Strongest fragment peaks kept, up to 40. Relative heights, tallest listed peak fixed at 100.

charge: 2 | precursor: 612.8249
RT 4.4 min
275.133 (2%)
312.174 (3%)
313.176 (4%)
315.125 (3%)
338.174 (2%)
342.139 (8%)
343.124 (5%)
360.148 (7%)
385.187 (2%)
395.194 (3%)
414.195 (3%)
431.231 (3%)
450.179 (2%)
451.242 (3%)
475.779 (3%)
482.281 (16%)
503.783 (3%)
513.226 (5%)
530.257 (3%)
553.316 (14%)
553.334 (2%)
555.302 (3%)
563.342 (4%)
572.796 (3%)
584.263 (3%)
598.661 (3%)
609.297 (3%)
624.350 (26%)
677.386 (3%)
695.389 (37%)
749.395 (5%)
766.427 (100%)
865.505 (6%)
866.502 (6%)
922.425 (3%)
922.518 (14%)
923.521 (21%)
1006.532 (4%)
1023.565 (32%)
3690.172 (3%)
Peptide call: [Carbamidomethyl]-GSTGVAAAAGLHR (0.60); none of these (0.40)
Observed mass: 1223.635 Da
Interpreted peaks:
* 275.133 = a3
* 312.174 = y2
* 342.139 = b4-H2O
* 360.148 = b4
* 482.281 = y4
* 530.257 = b6
* 553.316 = y5
* 624.350 = y6
* 695.389 = y7
* 749.395 = y8-NH3
* 766.427 = y8
* 865.505 = y9
* 866.502 = y9 isotope
* 922.518 = y10
* 1006.532 = y11-NH3
* 1023.565 = y11

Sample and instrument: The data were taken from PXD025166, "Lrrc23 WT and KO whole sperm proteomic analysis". The sample was prepared from Mus musculus. Sperm lysed in 6 M urea, methanol-chloroform precipitation, Rapigest, DTT reduction, iodoacetamide alkylation, in-solution trypsin digestion, C18 tip cleanup; nanoLC C18 18-min gradient on timsTOF Pro, positive mode. The sample: material: sperm; genotype: wild type; extract: urea lysate, trypsin digest. enzyme=trypsin. Spectra were acquired on timsTOF Pro.